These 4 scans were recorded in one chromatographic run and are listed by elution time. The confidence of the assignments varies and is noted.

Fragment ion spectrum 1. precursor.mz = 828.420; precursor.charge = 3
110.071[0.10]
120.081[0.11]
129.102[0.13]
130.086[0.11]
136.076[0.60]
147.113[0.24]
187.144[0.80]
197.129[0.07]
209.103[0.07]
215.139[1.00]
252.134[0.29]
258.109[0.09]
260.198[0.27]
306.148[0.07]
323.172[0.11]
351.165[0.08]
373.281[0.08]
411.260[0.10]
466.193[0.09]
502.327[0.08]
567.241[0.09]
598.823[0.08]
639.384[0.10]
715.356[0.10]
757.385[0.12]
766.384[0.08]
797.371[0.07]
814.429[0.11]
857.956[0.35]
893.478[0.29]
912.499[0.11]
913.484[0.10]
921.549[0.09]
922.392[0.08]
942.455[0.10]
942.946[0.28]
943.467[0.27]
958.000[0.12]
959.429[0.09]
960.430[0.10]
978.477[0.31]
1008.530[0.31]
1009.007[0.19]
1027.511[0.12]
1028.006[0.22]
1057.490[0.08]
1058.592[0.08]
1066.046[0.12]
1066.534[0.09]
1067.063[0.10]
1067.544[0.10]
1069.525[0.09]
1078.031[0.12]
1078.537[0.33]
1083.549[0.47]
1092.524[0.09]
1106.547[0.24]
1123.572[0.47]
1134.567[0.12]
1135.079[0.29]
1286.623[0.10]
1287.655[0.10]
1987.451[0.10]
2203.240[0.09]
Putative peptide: TLITVAHTDGN(deam)YLGNSWHEILK (fair, 80%) or TLITVAHTDGNYLGN(deam)SWHEILK (speculative, 10%)
Annotated peaks under the best match:
215.139	b2
187.144	y3^2+
136.076	imm. Y
1083.549	y9
1078.537	y19^2+
1008.530	y8-H2O
978.477	y17^2+
1135.079	y20^2+
942.946	y16^2+
260.198	y2
147.113	y1
1106.547	b11-H2O
1028.006	y18^2+
129.102	y1-H2O
757.385	y13-H2O^2+
912.499	y7
130.086	y1-NH3
639.384	y5
1067.544	y9-NH3 isotope
411.260	b4-H2O
110.071	imm. H
1066.534	y9-NH3
1069.525	y19-H2O^2+
373.281	y3
598.823	y10^2+
502.327	y4
766.384	y13^2+
209.103	int AH
197.129	b2-H2O

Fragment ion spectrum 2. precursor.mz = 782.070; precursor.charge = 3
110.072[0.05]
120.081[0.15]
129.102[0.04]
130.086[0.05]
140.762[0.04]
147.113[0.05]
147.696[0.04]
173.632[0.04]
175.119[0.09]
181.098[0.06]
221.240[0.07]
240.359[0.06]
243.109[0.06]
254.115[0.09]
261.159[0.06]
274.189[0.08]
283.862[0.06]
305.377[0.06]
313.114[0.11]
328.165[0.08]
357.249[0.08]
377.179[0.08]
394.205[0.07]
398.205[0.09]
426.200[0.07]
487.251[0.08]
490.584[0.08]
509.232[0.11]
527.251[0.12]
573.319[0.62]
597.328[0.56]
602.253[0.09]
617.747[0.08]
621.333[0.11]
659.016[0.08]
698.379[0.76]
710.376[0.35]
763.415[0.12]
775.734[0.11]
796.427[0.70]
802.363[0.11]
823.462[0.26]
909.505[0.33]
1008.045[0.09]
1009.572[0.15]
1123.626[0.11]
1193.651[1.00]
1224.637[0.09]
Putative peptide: QNSLTQFMSIPSSVIHPAMVR via the M+1 peak (good, 85%)
Annotated peaks:
1193.651	y11
573.319	y5
597.328	y11^2+
710.376	y6
823.462	y7
1009.572	y9
120.081	imm. F
527.251	b5-NH3
313.114	b3-NH3
621.333	int PSSVIH
775.734	prec-H2O^3+
175.119	y1
274.189	y2
426.200	b4-NH3
243.109	b2
110.072	imm. H

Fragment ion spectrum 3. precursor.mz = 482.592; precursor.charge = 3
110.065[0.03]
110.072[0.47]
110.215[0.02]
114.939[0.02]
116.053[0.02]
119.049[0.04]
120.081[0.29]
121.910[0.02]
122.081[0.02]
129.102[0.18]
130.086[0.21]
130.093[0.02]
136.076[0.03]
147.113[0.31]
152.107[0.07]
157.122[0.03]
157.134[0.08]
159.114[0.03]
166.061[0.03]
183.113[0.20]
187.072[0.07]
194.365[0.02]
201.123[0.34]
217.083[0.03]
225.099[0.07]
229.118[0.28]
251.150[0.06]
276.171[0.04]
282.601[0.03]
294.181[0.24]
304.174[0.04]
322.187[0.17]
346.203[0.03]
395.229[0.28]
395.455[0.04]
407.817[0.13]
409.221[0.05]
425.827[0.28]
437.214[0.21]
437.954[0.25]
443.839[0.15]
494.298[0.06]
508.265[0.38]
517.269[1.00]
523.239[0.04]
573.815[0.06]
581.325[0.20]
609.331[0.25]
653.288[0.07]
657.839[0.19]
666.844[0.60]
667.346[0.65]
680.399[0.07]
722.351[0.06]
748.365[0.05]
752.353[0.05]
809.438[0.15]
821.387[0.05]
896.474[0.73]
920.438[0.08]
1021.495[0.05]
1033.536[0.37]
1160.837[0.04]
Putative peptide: LDAIHSEVSVTFK (firm, 99%)
Annotated peaks:
517.269	y9^2+
896.474	y8
667.346	y12^2+ isotope
666.844	y12^2+
110.072	imm. H
508.265	y9-H2O^2+
1033.536	y9
201.123	a2
147.113	y1
120.081	imm. F
229.118	b2
395.229	y3
609.331	y11^2+
294.181	y2
130.086	y1-NH3
437.214	int DAIH
581.325	y5
657.839	y12-H2O^2+
129.102	y1-H2O
322.187	int AIH
809.438	y7
225.099	int HS
680.399	y6
187.072	int DA
573.815	y10^2+
251.150	int IH
494.298	y4
409.221	int AIHS
748.365	b7-H2O
276.171	y2-H2O
217.083	int SE

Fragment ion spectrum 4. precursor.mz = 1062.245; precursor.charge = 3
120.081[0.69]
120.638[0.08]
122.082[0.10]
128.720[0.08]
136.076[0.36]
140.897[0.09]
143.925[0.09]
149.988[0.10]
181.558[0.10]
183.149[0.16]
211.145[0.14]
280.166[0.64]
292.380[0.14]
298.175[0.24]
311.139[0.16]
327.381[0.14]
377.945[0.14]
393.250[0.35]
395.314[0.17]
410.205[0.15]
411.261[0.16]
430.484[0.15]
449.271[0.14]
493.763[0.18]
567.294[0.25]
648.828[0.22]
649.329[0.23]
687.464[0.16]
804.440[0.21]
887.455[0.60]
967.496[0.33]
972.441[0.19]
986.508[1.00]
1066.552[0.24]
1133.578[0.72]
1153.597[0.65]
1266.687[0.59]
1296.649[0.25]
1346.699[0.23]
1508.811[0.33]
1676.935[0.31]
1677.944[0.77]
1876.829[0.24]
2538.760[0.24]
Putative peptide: IHSMASFLVFYVIPLSIISVYYYFIAK (good, 90%)
Annotated peaks:
986.508	b9
1133.578	b10
120.081	imm. F
1153.597	y9
280.166	int PLS-H2O
887.455	b8
1266.687	y10
136.076	imm. Y
967.496	y7
1508.811	b13
1676.935	y14
1296.649	b11
567.294	b10^2+
298.175	int PLS
1066.552	y8
649.329	b11^2+ isotope
648.828	b11^2+
804.440	y6
493.763	b9^2+
311.139	int FY
183.149	int IP-CO
411.261	int IPLS
211.145	int IP

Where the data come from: The sample material stems from Homo sapiens. Digestion of the proteins employed trypsin. The method of fragmentation was HCD.